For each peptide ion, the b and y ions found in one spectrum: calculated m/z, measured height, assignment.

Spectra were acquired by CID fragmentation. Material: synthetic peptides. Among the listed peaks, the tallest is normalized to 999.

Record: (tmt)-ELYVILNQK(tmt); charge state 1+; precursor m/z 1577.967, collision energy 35
[472.297:146] b2,
[504.334:110] y2,
[618.377:512] y3,
[635.360:695] b3,
[731.461:609] y4,
[734.429:999] b4,
[844.545:329] y5,
[847.513:865] b5,
[943.614:183] y6,
[960.597:451] b6,
[1074.640:231] b7,
[1106.677:183] y7,
[1202.698:305] b8,
[1219.761:219] y8

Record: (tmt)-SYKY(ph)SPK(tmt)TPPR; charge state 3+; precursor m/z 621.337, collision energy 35
[175.119:20] y1,
[272.172:40] y2,
[304.684:10] b3(2+),
[317.202:20] b1,
[369.224:559] y3,
[414.269:20] y5(2+),
[426.199:70] b4(2+),
[462.795:230] y6(2+),
[470.272:450] y4,
[480.266:30] b2,
[506.311:120] y7(2+),
[518.241:40] b6(2+),
[608.361:90] b3,
[627.826:20] y8(2+),
[696.870:999] b7(2+),
[747.394:110] b8(2+),
[773.405:30] y10(2+),
[795.920:110] b9(2+),
[827.530:30] y5,
[844.447:400] b10(2+),
[851.390:50] b4,
[924.583:40] y6,
[938.422:80] b5,
[1011.615:20] y7,
[1035.475:10] b6